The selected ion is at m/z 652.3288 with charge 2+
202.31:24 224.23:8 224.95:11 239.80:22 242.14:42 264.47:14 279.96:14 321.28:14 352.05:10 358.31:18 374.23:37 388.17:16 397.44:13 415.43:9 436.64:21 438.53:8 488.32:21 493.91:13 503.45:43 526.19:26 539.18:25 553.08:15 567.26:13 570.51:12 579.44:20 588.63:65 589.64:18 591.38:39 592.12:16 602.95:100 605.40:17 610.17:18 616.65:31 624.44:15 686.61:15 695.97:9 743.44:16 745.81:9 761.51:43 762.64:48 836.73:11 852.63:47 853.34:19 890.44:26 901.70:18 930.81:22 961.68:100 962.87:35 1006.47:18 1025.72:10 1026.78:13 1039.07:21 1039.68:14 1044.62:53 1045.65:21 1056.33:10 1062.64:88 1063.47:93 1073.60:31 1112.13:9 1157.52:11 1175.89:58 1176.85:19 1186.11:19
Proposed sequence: KLTAEEEEAQR
Certainty: 99%
Mods: none
Molecular formula: C53H90N16O22
Precursor mass error: +1.1 ppm
Explained intensity: 35%
Bond coverage: 7 of 10
Protein match: Sodium/calcium exchanger 1 (SLC8A2, E1B7D0)
Location: 635-645
Species: Bos taurus
Order taken from the database: A9-R11
Annotated peaks:
y8 961.68
y9 1062.64
y10^2 588.63
y10 1175.89
y4 503.45
y6 761.51
b2 242.14
y3 374.23
y8 isotope 962.87
y7 890.44
y10 isotope 1176.85
y6-H2O 743.44
b4-NH3 397.44
b2-H2O 224.23

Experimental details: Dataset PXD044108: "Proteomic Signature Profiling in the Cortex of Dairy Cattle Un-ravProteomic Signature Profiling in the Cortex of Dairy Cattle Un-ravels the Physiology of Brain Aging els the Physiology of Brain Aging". The analysed material came from Bos taurus. Conditions of this sample: material: brain cortex; health: healthy; treatment: aged (16-24 years). Cleavage enzyme: trypsin. The mass spectrometer used was LTQ Orbitrap, with CID as the fragmentation method. Fragment m/z values are accurate only to about 0.5.